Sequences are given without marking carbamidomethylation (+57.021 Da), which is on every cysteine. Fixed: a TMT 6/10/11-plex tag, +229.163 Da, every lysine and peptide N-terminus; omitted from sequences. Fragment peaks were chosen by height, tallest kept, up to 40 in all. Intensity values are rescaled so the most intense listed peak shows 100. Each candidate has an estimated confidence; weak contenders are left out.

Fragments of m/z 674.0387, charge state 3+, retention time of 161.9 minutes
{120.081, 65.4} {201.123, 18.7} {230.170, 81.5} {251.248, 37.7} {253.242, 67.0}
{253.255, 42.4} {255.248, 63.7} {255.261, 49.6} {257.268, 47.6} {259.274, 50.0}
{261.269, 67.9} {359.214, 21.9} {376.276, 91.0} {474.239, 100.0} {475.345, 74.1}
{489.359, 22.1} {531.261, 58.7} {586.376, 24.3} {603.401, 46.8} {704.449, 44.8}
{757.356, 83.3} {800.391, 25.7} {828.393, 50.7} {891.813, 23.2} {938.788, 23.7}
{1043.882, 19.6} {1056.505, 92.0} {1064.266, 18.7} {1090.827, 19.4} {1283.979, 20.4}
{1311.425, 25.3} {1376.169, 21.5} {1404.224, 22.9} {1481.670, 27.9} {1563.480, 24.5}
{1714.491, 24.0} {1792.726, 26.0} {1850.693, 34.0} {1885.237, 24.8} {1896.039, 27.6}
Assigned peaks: [(376.276, "y1 +K"), (475.345, "y2 +V"), (603.401, "y3 +Q"), (704.449, "y4 +T"), (359.214, "b1 +E"), (474.239, "b2 +N[+0.9840]"), (531.261, "b3 +G"), (757.356, "b5 +PE"), (828.393, "b6 +A"), (1056.505, "b8 +LD"), (586.376, "y3-NH3"), (120.081, "imm F"), (230.170, "cleaved tag")]
Likeliest peptide: EN[+0.9840]GPEALDLFTQVK (0.99)
Explained intensity: 49%
Precursor neutral mass: 2019.094 Da

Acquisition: The analysed material came from Mytilus galloprovincialis. Sample details: material: oocytes; multiplexed conditions: seawater control, DMSO 1.5 M, ethylene glycol 1.5 M, each cryoprotectant with flash freezing or monitored slow freezing; fraction: 4. The protease here was trypsin. The spectra were recorded on LTQ Orbitrap Elite.